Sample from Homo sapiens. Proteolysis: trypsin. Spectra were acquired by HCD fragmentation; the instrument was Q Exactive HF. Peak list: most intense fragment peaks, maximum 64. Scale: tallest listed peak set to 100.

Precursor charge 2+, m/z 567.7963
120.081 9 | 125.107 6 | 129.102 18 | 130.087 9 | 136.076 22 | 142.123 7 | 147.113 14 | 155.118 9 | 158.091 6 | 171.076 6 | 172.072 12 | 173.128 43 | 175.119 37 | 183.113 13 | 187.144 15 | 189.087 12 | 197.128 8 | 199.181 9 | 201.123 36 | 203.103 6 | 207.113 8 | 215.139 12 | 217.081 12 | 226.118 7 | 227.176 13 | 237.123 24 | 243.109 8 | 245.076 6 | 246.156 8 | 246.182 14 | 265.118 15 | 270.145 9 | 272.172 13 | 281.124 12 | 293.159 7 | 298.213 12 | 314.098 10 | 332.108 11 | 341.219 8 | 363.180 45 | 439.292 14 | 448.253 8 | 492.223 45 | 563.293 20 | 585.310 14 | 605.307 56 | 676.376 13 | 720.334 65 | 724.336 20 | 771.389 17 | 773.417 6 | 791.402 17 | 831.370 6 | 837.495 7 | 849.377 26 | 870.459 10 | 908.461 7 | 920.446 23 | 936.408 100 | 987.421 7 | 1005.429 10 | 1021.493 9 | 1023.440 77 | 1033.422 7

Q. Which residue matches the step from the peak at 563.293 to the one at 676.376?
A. Gap: 113.083 | Match: leucine or isoleucine (L/I) | Residue mass: 113.084

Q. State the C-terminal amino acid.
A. Arginine (R)

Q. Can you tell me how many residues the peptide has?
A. Peptide length = 9 residues.

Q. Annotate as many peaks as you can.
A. y1 = 175.119 | y2 = 272.172 | y4 = 563.293 | y5 = 676.376 | y6 = 791.402 | y7 = 920.446 | y8 = 1021.493 | b2 = 215.139 | y1-NH3 = 158.091 | b2-H2O = 197.128 | a2 = 187.144 | imm. Y = 136.076

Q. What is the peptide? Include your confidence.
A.
1. LTEDIYQPR: 99%